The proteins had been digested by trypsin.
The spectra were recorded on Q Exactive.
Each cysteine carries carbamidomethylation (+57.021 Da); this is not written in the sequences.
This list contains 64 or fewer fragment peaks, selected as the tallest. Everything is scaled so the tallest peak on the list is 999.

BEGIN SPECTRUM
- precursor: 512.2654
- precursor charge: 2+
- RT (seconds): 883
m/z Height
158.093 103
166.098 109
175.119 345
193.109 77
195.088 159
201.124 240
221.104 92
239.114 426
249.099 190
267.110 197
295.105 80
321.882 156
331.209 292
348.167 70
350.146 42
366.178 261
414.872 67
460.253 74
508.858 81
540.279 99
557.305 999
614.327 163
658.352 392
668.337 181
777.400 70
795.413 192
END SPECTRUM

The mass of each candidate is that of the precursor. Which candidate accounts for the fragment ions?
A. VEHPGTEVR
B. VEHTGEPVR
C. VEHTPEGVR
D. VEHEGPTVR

Selected: C, VEHTPEGVR. Counting the matched b and y ions gives 4 for A, 5 for B, 7 for C and 4 for D.

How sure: 0.99
Ions assigned:
158.093 → y1-NH3
175.119 → y1
201.124 → a2
221.104 → int HT-H2O
239.114 → int HT
249.099 → int EH-H2O
267.110 → int EH
331.209 → y3
348.167 → b3-H2O
366.178 → b3
460.253 → y4
540.279 → y5-NH3
557.305 → y5
658.352 → y6
777.400 → y7-H2O
795.413 → y7